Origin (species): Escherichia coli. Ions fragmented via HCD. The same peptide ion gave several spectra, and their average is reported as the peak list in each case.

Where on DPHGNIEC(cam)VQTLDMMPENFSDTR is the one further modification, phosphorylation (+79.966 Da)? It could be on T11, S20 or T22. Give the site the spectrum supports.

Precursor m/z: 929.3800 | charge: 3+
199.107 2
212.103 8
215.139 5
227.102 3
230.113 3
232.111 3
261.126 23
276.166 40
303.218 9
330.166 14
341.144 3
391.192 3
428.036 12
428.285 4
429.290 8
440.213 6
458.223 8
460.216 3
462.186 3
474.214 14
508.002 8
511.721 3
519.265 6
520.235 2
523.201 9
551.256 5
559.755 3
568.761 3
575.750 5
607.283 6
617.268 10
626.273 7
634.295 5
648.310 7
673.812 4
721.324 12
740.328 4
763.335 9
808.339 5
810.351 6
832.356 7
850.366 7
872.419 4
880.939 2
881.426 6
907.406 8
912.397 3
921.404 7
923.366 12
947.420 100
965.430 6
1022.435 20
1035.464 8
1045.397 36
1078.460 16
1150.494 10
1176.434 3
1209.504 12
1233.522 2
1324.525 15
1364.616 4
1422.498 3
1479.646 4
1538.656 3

Site = S20; peptide = DPHGNIEC(cam)VQTLDMMPENFS(ph)DTR. ion(s): y2 at 276.166 and y3 at 391.192 | fits: S20 | does not fit: T22. S20, not T11, is consistent with y8 2+ at 523.201, b11 2+ at 626.273 and y8 at 1045.397.

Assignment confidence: high, 99%
Peak assignments: 947.42 (y8-H3PO4), 276.17 (y2), 1045.40 (y8), 1022.44 (b9), 1078.46 (y9-H3PO4), 1324.53 (y11-H3PO4), 474.21 (y8-H3PO4 2+), 330.17 (TLD internal), 721.32 (y6-H3PO4), 923.37 (b8), 1209.50 (y10-H3PO4), 1150.49 (b10), 617.27 (b6-NH3), 523.20 (y8 2+), 763.34 (b7), 458.22 (QTLD internal), 212.10 (QT-H2O internal), 626.27 (b11 2+), 850.37 (y7-H3PO4), 648.31 (PHGNIE internal), 607.28 (y5-H3PO4), 519.27 (PHGNI internal), 634.30 (b6), 575.75 (b10 2+), 215.14 (TL internal), 1479.65 (b13), 673.81 (b12-H2O 2+), 740.33 (b13 2+), 1364.62 (b12), 462.19 (b8 2+), 227.10 (PE internal), 230.11 (QT internal), 1176.43 (y9), 460.22 (y4-H3PO4), 1538.66 (y13-H3PO4), 511.72 (b9 2+), 1422.50 (y11), 391.19 (y3), 341.14 (PEN internal), 199.11 (PE-CO internal), 1233.52 (b11-H2O)